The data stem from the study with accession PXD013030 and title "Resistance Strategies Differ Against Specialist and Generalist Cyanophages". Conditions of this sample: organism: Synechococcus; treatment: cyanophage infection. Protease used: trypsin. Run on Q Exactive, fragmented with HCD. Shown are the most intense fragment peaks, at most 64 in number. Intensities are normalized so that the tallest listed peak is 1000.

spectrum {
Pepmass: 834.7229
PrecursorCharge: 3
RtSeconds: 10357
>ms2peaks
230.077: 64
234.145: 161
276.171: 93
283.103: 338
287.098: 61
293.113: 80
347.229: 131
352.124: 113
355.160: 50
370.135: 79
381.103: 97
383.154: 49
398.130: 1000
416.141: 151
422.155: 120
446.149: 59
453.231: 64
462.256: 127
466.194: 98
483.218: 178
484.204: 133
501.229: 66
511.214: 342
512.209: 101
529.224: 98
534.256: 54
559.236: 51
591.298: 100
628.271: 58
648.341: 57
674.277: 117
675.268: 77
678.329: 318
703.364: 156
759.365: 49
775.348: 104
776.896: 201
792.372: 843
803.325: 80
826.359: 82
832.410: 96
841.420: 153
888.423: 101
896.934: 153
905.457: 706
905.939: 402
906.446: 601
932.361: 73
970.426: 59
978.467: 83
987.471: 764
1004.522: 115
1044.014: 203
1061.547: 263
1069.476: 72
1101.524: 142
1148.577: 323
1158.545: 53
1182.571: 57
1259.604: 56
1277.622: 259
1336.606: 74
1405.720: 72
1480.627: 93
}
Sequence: unidentified